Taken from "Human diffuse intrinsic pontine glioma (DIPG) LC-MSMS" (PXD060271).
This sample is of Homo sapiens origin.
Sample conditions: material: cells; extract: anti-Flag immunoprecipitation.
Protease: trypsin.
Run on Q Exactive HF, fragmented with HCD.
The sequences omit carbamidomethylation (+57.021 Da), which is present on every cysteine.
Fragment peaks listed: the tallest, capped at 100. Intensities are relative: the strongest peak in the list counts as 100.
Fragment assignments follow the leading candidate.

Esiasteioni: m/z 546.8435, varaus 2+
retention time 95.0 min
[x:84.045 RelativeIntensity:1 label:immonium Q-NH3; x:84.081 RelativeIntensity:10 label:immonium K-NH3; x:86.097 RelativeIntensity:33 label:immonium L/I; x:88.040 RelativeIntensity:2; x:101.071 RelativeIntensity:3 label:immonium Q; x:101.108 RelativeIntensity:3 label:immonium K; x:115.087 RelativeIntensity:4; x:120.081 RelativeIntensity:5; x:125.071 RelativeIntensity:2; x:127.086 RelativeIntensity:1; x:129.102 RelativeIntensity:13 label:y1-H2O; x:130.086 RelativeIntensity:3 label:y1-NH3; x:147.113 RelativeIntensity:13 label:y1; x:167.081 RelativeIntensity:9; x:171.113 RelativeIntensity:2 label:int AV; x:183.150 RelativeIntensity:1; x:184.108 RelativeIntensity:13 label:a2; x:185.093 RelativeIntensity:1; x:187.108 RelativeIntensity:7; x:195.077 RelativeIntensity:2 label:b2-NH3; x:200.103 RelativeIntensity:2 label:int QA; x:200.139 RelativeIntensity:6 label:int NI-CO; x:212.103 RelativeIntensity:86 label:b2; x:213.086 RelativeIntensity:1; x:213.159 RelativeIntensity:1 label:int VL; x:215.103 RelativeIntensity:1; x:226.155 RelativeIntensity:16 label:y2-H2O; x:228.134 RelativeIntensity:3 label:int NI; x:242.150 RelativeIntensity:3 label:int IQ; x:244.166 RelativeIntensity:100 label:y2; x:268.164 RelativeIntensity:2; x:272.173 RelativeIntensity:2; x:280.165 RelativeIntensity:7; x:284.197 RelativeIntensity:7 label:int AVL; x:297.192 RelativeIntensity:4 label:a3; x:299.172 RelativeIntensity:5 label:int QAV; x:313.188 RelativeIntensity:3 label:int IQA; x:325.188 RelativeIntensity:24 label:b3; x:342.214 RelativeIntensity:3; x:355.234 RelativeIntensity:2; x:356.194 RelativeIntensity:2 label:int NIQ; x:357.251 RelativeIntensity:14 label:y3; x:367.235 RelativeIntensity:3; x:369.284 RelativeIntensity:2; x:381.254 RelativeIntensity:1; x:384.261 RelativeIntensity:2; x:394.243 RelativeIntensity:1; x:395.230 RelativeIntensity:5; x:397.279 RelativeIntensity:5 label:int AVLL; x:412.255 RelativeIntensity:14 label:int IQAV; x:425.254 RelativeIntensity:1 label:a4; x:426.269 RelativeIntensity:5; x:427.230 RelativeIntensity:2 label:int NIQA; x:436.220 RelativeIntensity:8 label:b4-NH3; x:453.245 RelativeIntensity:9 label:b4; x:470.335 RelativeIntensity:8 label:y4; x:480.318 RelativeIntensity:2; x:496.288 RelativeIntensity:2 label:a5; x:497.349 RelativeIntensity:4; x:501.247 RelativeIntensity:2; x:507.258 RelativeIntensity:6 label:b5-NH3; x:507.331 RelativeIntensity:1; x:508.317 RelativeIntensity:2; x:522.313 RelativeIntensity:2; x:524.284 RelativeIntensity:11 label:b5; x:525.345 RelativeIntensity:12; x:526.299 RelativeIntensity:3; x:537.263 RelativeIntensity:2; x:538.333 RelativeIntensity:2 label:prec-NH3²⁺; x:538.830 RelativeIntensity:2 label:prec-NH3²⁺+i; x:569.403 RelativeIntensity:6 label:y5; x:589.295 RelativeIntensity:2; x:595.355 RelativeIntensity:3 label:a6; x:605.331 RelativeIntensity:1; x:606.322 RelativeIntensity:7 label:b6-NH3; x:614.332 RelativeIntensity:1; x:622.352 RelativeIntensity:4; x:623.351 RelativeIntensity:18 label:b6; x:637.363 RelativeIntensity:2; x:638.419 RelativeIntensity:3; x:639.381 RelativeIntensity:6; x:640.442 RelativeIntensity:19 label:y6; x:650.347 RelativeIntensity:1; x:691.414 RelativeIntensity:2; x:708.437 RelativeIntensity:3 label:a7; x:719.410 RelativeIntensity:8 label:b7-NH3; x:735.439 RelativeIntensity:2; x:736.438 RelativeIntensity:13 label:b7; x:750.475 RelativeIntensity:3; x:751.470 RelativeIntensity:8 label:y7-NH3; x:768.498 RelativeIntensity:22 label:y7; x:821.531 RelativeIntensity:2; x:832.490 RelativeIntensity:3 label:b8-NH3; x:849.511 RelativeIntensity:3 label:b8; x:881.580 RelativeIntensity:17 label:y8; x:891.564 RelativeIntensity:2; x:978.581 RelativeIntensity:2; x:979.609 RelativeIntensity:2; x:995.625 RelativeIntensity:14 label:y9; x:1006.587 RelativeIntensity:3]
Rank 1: PNIQAVLLPK, probability 99%
PTMs: none; Calculated mass: 1091.6703 Da; Precursor error: +2.0 ppm; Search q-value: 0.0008; Observed mass: 1091.672 Da; Order not shown by the fragments: none